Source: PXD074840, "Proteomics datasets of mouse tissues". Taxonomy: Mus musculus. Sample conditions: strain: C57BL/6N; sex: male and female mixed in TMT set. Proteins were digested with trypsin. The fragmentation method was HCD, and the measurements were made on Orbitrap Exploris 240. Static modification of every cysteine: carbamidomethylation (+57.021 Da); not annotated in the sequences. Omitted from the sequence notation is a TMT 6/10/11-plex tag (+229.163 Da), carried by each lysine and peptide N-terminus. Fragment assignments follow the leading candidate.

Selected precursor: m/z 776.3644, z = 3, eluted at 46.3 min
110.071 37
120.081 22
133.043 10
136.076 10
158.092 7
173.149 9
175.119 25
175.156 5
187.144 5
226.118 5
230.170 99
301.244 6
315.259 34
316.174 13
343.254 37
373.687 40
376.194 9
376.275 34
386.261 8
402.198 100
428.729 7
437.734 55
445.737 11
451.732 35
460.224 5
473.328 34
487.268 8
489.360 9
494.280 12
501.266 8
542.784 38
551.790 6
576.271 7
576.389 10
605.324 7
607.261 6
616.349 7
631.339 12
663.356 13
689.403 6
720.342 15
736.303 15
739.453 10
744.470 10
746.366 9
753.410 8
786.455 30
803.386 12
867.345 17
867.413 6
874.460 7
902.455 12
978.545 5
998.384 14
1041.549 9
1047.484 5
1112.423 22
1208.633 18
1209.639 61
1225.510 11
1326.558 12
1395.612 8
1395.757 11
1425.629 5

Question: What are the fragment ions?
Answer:
- 175.12: y1
- 376.19: y3
- 576.27: y5
- 736.30: y6
- 867.35: y7
- 998.38: y8
- 1112.42: y9
- 1225.51: y10
- 1326.56: y11
- 1425.63: y12
- 494.28: b2
- 631.34: b3
- 316.17: b3^2
- 746.37: b4
- 373.69: b4^2
- 803.39: b5
- 402.20: b5^2
- 902.46: b6
- 451.73: b6^2
- 501.27: b7^2
- 551.79: b8^2
- 158.09: y1-NH3
- 542.78: b8-H2O^2
- 874.46: a6
- 460.22: TINM internal
- 110.07: H immonium
- 133.04: C(cam) immonium
- 136.08: Y immonium
- 230.17: tag ion

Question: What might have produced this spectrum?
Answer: TYHDGVVTINMMCAESNR
Chance of being right: 0.99